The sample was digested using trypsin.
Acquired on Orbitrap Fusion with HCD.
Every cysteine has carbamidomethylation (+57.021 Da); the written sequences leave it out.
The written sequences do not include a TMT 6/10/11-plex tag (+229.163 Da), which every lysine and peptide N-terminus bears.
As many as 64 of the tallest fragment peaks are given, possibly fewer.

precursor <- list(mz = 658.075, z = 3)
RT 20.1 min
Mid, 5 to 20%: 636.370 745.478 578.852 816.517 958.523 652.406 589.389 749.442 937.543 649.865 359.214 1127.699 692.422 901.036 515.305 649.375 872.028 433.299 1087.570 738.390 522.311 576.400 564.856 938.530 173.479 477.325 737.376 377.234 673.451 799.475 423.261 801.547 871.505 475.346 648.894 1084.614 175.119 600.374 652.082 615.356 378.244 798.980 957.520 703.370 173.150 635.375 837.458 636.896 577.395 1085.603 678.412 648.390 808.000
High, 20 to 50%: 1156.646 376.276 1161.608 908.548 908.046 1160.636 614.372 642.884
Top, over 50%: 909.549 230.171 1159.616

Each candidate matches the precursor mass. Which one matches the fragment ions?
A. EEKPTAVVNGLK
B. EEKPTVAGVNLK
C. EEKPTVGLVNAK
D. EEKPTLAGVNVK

EEKPTLAGVNVK, listed as D. The b and y ions that match come to 6 for A, 6 for B, 6 for C and 15 for D.

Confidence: near certain
Fragment annotation: 376.276 y1; 475.346 y2; 589.389 y3; 745.478 y5; 816.517 y6; 1127.699 y9; 359.214 b1; 423.261 b3++; 522.311 b5++; 578.852 b6++; 614.372 b7++; 642.884 b8++; 692.422 b9++; 749.442 b10++; 798.980 b11++; 652.406 parent-NH3+++; 230.171 intact tag; 799.475 b11++ 13C